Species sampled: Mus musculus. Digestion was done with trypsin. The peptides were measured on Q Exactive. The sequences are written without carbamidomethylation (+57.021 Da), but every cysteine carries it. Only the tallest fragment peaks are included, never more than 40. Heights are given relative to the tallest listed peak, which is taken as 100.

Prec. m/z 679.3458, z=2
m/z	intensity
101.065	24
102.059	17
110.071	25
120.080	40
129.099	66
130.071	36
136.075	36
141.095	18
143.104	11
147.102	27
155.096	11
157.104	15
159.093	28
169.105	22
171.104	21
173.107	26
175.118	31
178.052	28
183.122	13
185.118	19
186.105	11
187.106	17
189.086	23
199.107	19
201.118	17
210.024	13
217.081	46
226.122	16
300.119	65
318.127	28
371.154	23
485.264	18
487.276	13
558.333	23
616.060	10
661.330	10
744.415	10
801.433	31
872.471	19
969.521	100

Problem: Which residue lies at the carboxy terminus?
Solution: The residue is arginine (R).

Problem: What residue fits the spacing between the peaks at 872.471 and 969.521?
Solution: The gap equals 97.050 and corresponds to proline (P), which has a residue mass of 97.053.

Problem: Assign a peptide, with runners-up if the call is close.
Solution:
1. SETAPAGWALAQR 99%

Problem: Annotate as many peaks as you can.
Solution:
ion	m/z
y1	175.12
y5	558.33
y6	744.42
y7	801.43
y8	872.47
y9	969.52
y9 2+	485.26
b2	217.08
b3	318.13
b3-H2O	300.12
b4-H2O	371.15
a2	189.09
imm(W)	159.09

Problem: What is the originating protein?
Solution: Serine/threonine-protein kinase WNK2 (Wnk2, Q3UH66), residues 1570 to 1582.

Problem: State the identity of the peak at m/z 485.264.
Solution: mz=485.264; ion=y9 2+; description=the last 9 residues (PAGWALAQR), charge 2+

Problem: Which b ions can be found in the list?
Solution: b2 and b3.

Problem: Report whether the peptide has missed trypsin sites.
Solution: Missed cleavages: none.